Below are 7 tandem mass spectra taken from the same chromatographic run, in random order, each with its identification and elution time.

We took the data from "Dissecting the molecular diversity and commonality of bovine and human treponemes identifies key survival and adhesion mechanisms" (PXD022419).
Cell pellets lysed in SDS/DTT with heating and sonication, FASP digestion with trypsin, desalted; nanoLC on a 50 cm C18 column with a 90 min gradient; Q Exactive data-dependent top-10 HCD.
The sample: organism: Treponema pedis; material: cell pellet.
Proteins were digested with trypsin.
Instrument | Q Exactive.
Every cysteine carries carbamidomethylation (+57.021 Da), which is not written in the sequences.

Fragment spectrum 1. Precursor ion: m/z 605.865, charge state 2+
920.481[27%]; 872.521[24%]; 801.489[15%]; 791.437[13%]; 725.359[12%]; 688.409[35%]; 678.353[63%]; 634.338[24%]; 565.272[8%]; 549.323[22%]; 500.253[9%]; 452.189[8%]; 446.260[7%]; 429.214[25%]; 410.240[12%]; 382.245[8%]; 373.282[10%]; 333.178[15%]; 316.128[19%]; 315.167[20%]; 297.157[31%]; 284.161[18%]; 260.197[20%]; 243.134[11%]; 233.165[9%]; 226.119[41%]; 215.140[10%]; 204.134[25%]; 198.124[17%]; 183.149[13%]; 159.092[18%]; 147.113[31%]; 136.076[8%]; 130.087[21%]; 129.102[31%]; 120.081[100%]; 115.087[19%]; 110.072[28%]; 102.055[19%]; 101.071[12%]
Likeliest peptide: LPQAIWELIK (0.99)
Fragment assignments:
920.481[27%] "?"; 872.521[24%] "y7"; 801.489[15%] "y6"; 791.437[13%] "?"; 725.359[12%] "int. PQAIWE"; 688.409[35%] "y5"; 678.353[63%] "?"; 634.338[24%] "?"; 565.272[8%] "?"; 549.323[22%] "y9²⁺"; 500.253[9%] "int. AIWE"; 452.189[8%] "?"; 446.260[7%] "?"; 429.214[25%] "int. IWE"; 410.240[12%] "b4"; 382.245[8%] "a4"; 373.282[10%] "y3"; 333.178[15%] "?"; 316.128[19%] "?"; 315.167[20%] "?"; 297.157[31%] "int. PQA"; 284.161[18%] "?"; 260.197[20%] "y2"; 243.134[11%] "?"; 233.165[9%] "?"; 226.119[41%] "?"; 215.140[10%] "?"; 204.134[25%] "?"; 198.124[17%] "?"; 183.149[13%] "a2"; 159.092[18%] "W immonium"; 147.113[31%] "y1"; 136.076[8%] "?"; 130.087[21%] "y1-NH3"; 129.102[31%] "y1-H2O"; 120.081[100%] "?"; 115.087[19%] "?"; 110.072[28%] "?"; 102.055[19%] "E immonium"; 101.071[12%] "Q immonium"
Likely also present: IIHGEGALEFLSTLEGK (3+), giving y2 204.134, y3 333.178, y4 446.260, y6 634.338, b8 791.437, b9 920.481
Eluted at 65.0 min

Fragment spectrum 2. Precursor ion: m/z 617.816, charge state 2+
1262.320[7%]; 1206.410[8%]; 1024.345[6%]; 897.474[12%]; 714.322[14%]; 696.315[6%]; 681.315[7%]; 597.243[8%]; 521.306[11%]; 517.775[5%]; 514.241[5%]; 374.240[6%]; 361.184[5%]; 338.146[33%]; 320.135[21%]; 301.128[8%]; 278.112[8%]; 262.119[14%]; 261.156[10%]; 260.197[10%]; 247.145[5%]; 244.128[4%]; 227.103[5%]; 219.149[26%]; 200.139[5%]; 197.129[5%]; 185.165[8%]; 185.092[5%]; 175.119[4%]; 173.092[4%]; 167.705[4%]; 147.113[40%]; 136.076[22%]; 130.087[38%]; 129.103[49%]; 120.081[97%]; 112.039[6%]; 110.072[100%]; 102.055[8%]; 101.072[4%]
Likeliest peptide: EAHYNVFNLK (0.99)
Fragment assignments:
1262.320[7%] "?"; 1206.410[8%] "?"; 1024.345[6%] "?"; 897.474[12%] "?"; 714.322[14%] "b6"; 696.315[6%] "b6-H2O"; 681.315[7%] "?"; 597.243[8%] "b5-H2O"; 521.306[11%] "y4"; 517.775[5%] "y8²⁺"; 514.241[5%] "int. HYNV"; 374.240[6%] "y3"; 361.184[5%] "?"; 338.146[33%] "b3"; 320.135[21%] "b3-H2O"; 301.128[8%] "int. HY"; 278.112[8%] "int. YN"; 262.119[14%] "int. FN"; 261.156[10%] "?"; 260.197[10%] "y2"; 247.145[5%] "int. VF"; 244.128[4%] "?"; 227.103[5%] "?"; 219.149[26%] "int. VF-CO"; 200.139[5%] "?"; 197.129[5%] "?"; 185.165[8%] "?"; 185.092[5%] "?"; 175.119[4%] "?"; 173.092[4%] "a2"; 167.705[4%] "?"; 147.113[40%] "y1"; 136.076[22%] "Y immonium"; 130.087[38%] "y1-NH3"; 129.103[49%] "y1-H2O"; 120.081[97%] "F immonium"; 112.039[6%] "?"; 110.072[100%] "H immonium"; 102.055[8%] "a1"; 101.072[4%] "?"
Eluted at 39.0 min

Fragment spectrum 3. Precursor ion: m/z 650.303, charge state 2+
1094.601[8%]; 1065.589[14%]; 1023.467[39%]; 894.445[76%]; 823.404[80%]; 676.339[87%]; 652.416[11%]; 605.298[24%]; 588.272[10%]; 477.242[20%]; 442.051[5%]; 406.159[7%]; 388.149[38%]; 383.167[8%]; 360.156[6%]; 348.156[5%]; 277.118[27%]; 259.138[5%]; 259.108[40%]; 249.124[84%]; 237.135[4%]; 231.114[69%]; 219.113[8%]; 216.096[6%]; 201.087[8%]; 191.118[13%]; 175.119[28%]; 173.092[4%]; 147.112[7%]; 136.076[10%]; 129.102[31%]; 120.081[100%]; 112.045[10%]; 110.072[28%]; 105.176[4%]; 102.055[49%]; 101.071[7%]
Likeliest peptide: EFEAFAQSNTR (0.99)
Fragment assignments:
1094.601[8%] "?"; 1065.589[14%] "?"; 1023.467[39%] "y9"; 894.445[76%] "y8"; 823.404[80%] "y7"; 676.339[87%] "y6"; 652.416[11%] "?"; 605.298[24%] "y5"; 588.272[10%] "y5-NH3"; 477.242[20%] "y4"; 442.051[5%] "?"; 406.159[7%] "b3"; 388.149[38%] "b3-H2O"; 383.167[8%] "?"; 360.156[6%] "?"; 348.156[5%] "int. FEA"; 277.118[27%] "b2"; 259.138[5%] "y2-NH3"; 259.108[40%] "b2-H2O"; 249.124[84%] "a2"; 237.135[4%] "?"; 231.114[69%] "?"; 219.113[8%] "int. AF"; 216.096[6%] "int. QS"; 201.087[8%] "int. EA"; 191.118[13%] "int. AF-CO"; 175.119[28%] "y1"; 173.092[4%] "int. EA-CO"; 147.112[7%] "?"; 136.076[10%] "?"; 129.102[31%] "?"; 120.081[100%] "F immonium"; 112.045[10%] "?"; 110.072[28%] "?"; 105.176[4%] "?"; 102.055[49%] "a1"; 101.071[7%] "Q immonium"
Eluted at 35.1 min

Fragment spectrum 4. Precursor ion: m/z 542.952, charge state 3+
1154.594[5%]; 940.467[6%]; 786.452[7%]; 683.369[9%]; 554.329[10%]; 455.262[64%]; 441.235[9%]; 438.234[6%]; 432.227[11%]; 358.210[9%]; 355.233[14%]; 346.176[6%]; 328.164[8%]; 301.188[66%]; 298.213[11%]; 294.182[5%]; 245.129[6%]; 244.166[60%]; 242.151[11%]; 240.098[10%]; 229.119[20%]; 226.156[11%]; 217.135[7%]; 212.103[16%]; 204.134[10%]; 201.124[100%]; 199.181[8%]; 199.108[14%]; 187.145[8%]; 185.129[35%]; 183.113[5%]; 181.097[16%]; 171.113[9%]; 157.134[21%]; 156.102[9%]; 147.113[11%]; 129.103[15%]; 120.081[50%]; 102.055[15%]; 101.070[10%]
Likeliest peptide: DIFPTIEQEVPNPK (0.99)
Fragment assignments:
1154.594[5%] "y10"; 940.467[6%] "y8"; 786.452[7%] "?"; 683.369[9%] "y6"; 554.329[10%] "y5"; 455.262[64%] "y4"; 441.235[9%] "int. PTIE"; 438.234[6%] "y4-NH3"; 432.227[11%] "?"; 358.210[9%] "y3"; 355.233[14%] "?"; 346.176[6%] "int. FPT"; 328.164[8%] "int. FPT-H2O"; 301.188[66%] "?"; 298.213[11%] "?"; 294.182[5%] "?"; 245.129[6%] "int. FP"; 244.166[60%] "y2"; 242.151[11%] "?"; 240.098[10%] "?"; 229.119[20%] "b2"; 226.156[11%] "y2-H2O"; 217.135[7%] "int. FP-CO"; 212.103[16%] "int. PN"; 204.134[10%] "?"; 201.124[100%] "a2"; 199.181[8%] "?"; 199.108[14%] "int. PT"; 187.145[8%] "?"; 185.129[35%] "?"; 183.113[5%] "?"; 181.097[16%] "int. PT-H2O"; 171.113[9%] "int. PT-CO"; 157.134[21%] "?"; 156.102[9%] "?"; 147.113[11%] "y1"; 129.103[15%] "y1-H2O"; 120.081[50%] "F immonium"; 102.055[15%] "E immonium"; 101.070[10%] "Q immonium"
Likely also present: IALLQLMPGK (2+), giving b2 185.129, y2 204.134, b3 298.213, y3 301.188, y4 432.227, y7 786.452
Eluted at 56.8 min

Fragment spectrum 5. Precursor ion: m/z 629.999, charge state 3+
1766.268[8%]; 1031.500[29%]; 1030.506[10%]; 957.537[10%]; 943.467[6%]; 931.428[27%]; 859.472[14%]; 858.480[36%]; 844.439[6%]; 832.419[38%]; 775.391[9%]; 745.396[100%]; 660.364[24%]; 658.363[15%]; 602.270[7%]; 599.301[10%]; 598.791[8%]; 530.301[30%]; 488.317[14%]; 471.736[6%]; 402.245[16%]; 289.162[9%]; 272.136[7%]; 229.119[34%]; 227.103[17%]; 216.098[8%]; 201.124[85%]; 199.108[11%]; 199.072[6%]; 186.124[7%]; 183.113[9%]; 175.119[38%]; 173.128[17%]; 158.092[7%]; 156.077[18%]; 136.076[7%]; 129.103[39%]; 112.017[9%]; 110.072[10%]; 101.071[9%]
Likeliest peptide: LSAGKEESEVLSQQINR (0.99)
Fragment assignments:
1766.268[8%] "?"; 1031.500[29%] "?"; 1030.506[10%] "b10"; 957.537[10%] "?"; 943.467[6%] "?"; 931.428[27%] "?"; 859.472[14%] "?"; 858.480[36%] "y7"; 844.439[6%] "y15²⁺"; 832.419[38%] "?"; 775.391[9%] "?"; 745.396[100%] "y6"; 660.364[24%] "?"; 658.363[15%] "y5"; 602.270[7%] "?"; 599.301[10%] "?"; 598.791[8%] "?"; 530.301[30%] "y4"; 488.317[14%] "?"; 471.736[6%] "?"; 402.245[16%] "y3"; 289.162[9%] "y2"; 272.136[7%] "y2-NH3"; 229.119[34%] "?"; 227.103[17%] "?"; 216.098[8%] "int. SQ"; 201.124[85%] "b2"; 199.108[11%] "?"; 199.072[6%] "?"; 186.124[7%] "int. GK"; 183.113[9%] "b2-H2O"; 175.119[38%] "y1"; 173.128[17%] "a2"; 158.092[7%] "y1-NH3"; 156.077[18%] "?"; 136.076[7%] "?"; 129.103[39%] "?"; 112.017[9%] "?"; 110.072[10%] "?"; 101.071[9%] "Q immonium"
Likely also present: DIAQGDGDLTVR (2+), giving b2 229.119, y4 488.317, y6 660.364, y7 775.391, y8 832.419
Eluted at 36.3 min

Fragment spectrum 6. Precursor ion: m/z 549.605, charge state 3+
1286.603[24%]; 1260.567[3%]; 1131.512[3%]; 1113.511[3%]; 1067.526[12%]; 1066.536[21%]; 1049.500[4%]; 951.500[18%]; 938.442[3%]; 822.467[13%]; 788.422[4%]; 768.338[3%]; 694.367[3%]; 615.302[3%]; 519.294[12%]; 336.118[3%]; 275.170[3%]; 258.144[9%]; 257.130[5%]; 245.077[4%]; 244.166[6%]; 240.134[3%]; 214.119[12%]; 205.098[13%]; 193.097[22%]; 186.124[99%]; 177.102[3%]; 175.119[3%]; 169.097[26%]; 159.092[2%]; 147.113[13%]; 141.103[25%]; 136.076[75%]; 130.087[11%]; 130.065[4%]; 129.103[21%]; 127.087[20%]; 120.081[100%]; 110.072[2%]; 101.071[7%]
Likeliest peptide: NVFGYDEFRPFQK (0.99)
Fragment assignments:
1286.603[24%] "y10"; 1260.567[3%] "?"; 1131.512[3%] "?"; 1113.511[3%] "?"; 1067.526[12%] "?"; 1066.536[21%] "y8"; 1049.500[4%] "y8-NH3"; 951.500[18%] "y7"; 938.442[3%] "?"; 822.467[13%] "y6"; 788.422[4%] "?"; 768.338[3%] "?"; 694.367[3%] "?"; 615.302[3%] "y9²⁺"; 519.294[12%] "y4"; 336.118[3%] "int. GYD"; 275.170[3%] "y2"; 258.144[9%] "y2-NH3"; 257.130[5%] "?"; 245.077[4%] "int. DE"; 244.166[6%] "?"; 240.134[3%] "?"; 214.119[12%] "b2"; 205.098[13%] "int. FG"; 193.097[22%] "?"; 186.124[99%] "a2"; 177.102[3%] "int. FG-CO"; 175.119[3%] "?"; 169.097[26%] "?"; 159.092[2%] "?"; 147.113[13%] "y1"; 141.103[25%] "?"; 136.076[75%] "Y immonium"; 130.087[11%] "y1-NH3"; 130.065[4%] "?"; 129.103[21%] "y1-H2O"; 127.087[20%] "?"; 120.081[100%] "F immonium"; 110.072[2%] "?"; 101.071[7%] "Q immonium"
Eluted at 52.4 min

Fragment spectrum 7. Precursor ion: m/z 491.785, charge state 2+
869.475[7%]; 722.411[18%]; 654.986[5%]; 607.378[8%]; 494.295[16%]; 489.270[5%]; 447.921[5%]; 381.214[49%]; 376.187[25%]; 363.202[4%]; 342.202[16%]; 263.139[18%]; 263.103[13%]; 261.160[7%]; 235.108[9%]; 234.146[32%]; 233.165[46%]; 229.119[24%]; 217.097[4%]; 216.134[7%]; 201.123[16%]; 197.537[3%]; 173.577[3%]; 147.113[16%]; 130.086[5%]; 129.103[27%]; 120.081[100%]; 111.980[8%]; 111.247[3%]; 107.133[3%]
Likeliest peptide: LLDFLAYK (0.95)
Fragment assignments:
869.475[7%] "y7"; 722.411[18%] "?"; 654.986[5%] "?"; 607.378[8%] "?"; 494.295[16%] "y4"; 489.270[5%] "b4"; 447.921[5%] "?"; 381.214[49%] "y3"; 376.187[25%] "int. LDF"; 363.202[4%] "y3-H2O"; 342.202[16%] "b3"; 263.139[18%] "?"; 263.103[13%] "int. DF"; 261.160[7%] "int. FL"; 235.108[9%] "int. AY"; 234.146[32%] "?"; 233.165[46%] "int. FL-CO"; 229.119[24%] "int. LD"; 217.097[4%] "?"; 216.134[7%] "?"; 201.123[16%] "int. LD-CO"; 197.537[3%] "?"; 173.577[3%] "?"; 147.113[16%] "y1"; 130.086[5%] "y1-NH3"; 129.103[27%] "y1-H2O"; 120.081[100%] "F immonium"; 111.980[8%] "?"; 111.247[3%] "?"; 107.133[3%] "?"
Eluted at 59.3 min